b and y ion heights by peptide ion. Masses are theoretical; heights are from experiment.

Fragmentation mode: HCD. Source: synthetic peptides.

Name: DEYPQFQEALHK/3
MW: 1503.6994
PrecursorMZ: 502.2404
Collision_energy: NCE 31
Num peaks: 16
147.113 100 y1
245.077 729 b2
284.172 230 y2
397.256 60 y3
408.140 50 b3
436.735 40 y7^2
468.293 110 y4
500.764 50 y8^2
549.291 999 y9^2
597.336 140 y5
630.822 280 y10^2
633.251 20 b5
725.394 110 y6
872.462 310 y7
1000.521 90 y8
1097.574 20 y9

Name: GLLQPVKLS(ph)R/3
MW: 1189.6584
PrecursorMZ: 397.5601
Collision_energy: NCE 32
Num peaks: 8
171.113 999 b2
175.119 430 y1
284.197 190 b3
342.117 60 y2
390.212 330 y6^2
425.281 50 b8^2
583.296 190 y4
779.418 749 y6

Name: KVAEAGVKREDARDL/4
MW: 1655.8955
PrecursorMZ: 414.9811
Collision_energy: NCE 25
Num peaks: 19
228.171 20 b2
334.849 10 y8^3
367.872 40 y9^3
386.879 90 y10^3
395.219 70 b11^3
410.558 999 y11^3
428.250 130 b4
437.723 10 y7^2
453.572 40 y12^3
474.267 60 y4
477.251 450 y13^3
501.770 110 y8^2
510.274 569 y14^3
551.304 40 y9^2
556.309 20 b6
579.815 100 y10^2
615.333 80 y11^2
679.855 90 y12^2
715.373 70 y13^2

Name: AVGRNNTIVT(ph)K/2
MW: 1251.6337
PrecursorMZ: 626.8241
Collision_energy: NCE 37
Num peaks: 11
147.113 240 y1
171.113 100 b2
306.664 20 b6^2
328.127 30 y2
357.188 160 b7^2
384.235 70 b4
498.278 30 b5
612.321 150 b6
713.369 799 b7
826.453 999 b8
925.521 460 b9

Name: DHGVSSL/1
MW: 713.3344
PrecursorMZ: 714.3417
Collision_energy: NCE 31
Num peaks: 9
219.134 30 y2
253.093 869 b2
306.166 60 y3
310.115 999 b3
409.183 609 b4
462.256 20 y5
496.215 220 b5
583.247 90 b6
599.315 80 y6

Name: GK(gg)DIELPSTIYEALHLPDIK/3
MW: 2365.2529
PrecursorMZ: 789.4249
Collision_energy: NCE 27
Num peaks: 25
147.113 180 y1
260.197 410 y2
300.167 310 b2
415.194 150 b3
472.277 280 y4
528.278 190 b4
585.361 100 y5
599.827 80 y10^2
656.369 80 y11^2
657.320 120 b5
722.420 190 y6
770.404 519 b6
798.935 999 y14^2
835.504 90 y7
855.477 330 y15^2
891.457 100 b15^2
906.541 140 y8
919.999 460 y16^2
947.999 150 b16^2
976.541 360 y17^2
1034.054 629 y18^2
1035.583 130 y9
1054.039 220 b18^2
1198.647 220 y10
1596.863 140 y14

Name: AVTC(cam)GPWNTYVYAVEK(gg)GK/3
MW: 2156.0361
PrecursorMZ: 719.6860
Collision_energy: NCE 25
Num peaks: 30
147.113 50 y1
171.113 240 b2
204.134 100 y2
272.160 100 b3
337.695 30 y5^2
373.214 30 y6^2
432.191 40 b4
446.272 150 y3
454.745 220 y7^2
489.213 30 b5
504.280 50 y8^2
575.315 360 y4
585.811 20 y9^2
674.383 529 y5
693.357 20 y11^2
745.420 649 y6
772.345 50 b7
834.923 150 y13^2
863.433 300 y14^2
886.388 60 b8
908.484 999 y7
943.449 230 y15^2
987.435 220 b9
993.973 410 y16^2
1007.552 410 y8
1150.499 130 b10
1170.615 140 y9
1249.567 130 b11
1271.663 90 y10
1385.706 30 y11

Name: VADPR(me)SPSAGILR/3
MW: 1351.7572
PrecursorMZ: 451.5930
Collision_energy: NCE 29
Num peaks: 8
171.113 40 b2
175.119 10 y1
286.140 20 b3
458.309 20 y4
529.346 10 y5
534.320 999 y10^2
591.833 30 y11^2
627.352 60 y12^2

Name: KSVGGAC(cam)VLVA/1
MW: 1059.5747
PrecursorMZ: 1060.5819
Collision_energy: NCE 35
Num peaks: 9
189.123 40 y2
315.203 120 b3
372.224 90 b4
429.246 150 b5
500.283 519 b6
660.313 689 b7
759.382 979 b8
872.466 999 b9
971.534 659 b10

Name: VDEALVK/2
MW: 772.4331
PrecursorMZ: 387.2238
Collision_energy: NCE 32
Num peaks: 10
147.113 350 y1
215.103 240 b2
246.181 509 y2
344.145 40 b3
359.265 160 y3
415.182 70 b4
430.302 280 y4
528.266 80 b5
559.345 370 y5
674.372 999 y6

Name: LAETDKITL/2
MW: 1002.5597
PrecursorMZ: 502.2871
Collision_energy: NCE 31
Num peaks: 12
132.102 400 y1
185.128 999 b2
233.150 300 y2
314.171 100 b3
436.740 70 b8^2
589.356 100 y5
658.341 410 b6
690.403 430 y6
771.425 210 b7
819.446 519 y7
872.472 180 b8
890.483 430 y8

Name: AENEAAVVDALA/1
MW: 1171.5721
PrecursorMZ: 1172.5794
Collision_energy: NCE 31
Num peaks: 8
201.087 220 b2
315.130 789 b3
444.173 420 b4
515.210 440 b5
586.247 999 b6
685.315 509 b7
784.384 240 b8
899.411 330 b9

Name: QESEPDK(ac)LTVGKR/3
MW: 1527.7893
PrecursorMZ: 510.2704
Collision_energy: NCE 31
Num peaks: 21
175.119 70 y1
230.156 10 y4^2
258.108 30 b2
280.679 30 y5^2
337.221 20 y6^2
360.235 130 y3
422.274 90 y7^2
459.304 130 y4
474.183 20 b4
479.788 50 y8^2
528.314 999 y9^2
560.352 360 y5
592.835 10 y10^2
636.351 100 y11^2
673.436 170 y6
686.263 20 b6
700.873 20 y12^2
843.541 60 y7
856.368 10 b7
958.568 60 y8
1055.621 50 y9